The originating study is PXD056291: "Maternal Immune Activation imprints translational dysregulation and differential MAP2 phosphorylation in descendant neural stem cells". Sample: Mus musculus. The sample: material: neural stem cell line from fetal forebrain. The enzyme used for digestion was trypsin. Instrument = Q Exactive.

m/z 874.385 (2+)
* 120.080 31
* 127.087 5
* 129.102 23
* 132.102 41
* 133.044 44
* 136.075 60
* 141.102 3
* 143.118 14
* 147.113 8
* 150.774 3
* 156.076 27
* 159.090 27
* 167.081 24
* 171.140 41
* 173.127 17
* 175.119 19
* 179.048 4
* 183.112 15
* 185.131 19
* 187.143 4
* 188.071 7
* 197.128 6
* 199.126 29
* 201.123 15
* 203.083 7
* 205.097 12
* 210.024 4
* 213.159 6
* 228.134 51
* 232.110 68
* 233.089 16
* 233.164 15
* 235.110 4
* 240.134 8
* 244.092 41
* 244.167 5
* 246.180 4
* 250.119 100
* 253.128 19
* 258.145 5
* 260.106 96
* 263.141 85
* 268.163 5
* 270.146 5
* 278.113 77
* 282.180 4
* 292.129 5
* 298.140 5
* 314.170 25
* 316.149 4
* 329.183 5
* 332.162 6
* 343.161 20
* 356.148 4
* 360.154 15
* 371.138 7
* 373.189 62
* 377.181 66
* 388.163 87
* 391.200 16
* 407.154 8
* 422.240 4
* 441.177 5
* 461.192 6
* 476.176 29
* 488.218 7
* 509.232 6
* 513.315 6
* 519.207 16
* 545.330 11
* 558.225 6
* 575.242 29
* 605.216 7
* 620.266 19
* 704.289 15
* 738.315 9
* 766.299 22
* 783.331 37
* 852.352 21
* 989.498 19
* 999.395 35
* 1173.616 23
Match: NYVDQYSEVC[+57.0215]VQML, probability 99%
Molecular formula: C75H114N18O26S2 | Calculated monoisotopic mass: 1746.7593 Da | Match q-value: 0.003 | Taxon: Mus musculus | Peptide ends: one end was not made by the enzyme | Residues the ladder does not order: N1-Y2, D4-Q5, S7-E8, V9-V11
Fragment annotation: y1 (132.102), Imm-C(cam) (133.044), Imm-Y (136.075), a2 (250.119), b2-H2O (260.106), y2 (263.141), b2 (278.113), internal SEV-H2O (298.140), internal SEV (316.149), internal VDQ (343.161), b3-NH3 (360.154), y3-H2O (373.189), b3 (377.181), internal C[+57.0215]VQ (388.163), y3 (391.200), internal DQY (407.154), internal EVC[+57.0215]V (488.218), internal C[+57.0215]VQM (519.207), b5 (620.266), b6-NH3 (766.299), b6 (783.331), b7-H2O (852.352), b8 (999.395)